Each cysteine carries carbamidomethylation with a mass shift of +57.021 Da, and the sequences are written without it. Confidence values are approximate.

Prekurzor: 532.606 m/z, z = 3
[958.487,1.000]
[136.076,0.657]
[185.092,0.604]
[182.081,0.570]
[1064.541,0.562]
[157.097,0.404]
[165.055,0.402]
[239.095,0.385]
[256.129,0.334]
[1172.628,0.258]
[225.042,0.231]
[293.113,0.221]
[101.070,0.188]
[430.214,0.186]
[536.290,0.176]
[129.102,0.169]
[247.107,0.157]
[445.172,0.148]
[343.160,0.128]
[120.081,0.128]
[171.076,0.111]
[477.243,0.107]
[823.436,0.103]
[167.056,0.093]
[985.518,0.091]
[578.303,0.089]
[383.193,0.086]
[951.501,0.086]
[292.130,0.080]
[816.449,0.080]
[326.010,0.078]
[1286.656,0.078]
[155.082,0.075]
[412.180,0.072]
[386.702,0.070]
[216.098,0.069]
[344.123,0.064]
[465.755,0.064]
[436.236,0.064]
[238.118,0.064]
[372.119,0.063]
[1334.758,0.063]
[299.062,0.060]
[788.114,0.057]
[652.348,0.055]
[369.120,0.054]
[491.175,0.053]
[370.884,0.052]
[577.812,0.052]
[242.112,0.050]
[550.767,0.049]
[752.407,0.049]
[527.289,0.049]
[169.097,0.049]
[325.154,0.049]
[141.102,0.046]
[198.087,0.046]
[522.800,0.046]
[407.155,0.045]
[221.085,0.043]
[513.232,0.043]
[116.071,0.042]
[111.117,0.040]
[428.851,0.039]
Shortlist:
* SPASSTTARVITNQY - 99%
Modifications: none
Chemical formula: C67H110N20O25
Calculated mass: 1594.7951 Da
Explained intensity: 57%
Bonds covered: 9 of 14
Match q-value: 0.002
Neutral mass: 1594.796 Da
Order taken from the database: S1-P2, S5-R9
Peak identities: 101.07 immonium Q, 136.08 immonium Y, 141.10 internal PA-CO, 157.10 a2+, 169.10 internal PA, 182.08 y1+, 185.09 b2+, 198.09 internal TN-H2O, 216.10 internal TN, 238.12 b3-H2O+, 256.13 b3+, 292.13 y2-H2O+, 293.11 y2-NH3+, 325.15 b4-H2O+, 343.16 b4+, 407.16 y3-NH3+, 412.18 b5-H2O+, 430.21 b9++, 513.23 b6-H2O+, 527.29 b11-H2O++, 536.29 b11++, 577.81 b12-H2O++, 578.30 b12-NH3++, 958.49 b10+, 1172.63 b12+, 1286.66 b13+

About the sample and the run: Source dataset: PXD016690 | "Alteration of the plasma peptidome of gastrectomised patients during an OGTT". Species of origin: Homo sapiens. Sample details: material: blood plasma; extract: acetonitrile precipitation and HLB solid-phase extraction (peptides). Digestion enzyme: none used. Acquisition instrument: Q Exactive.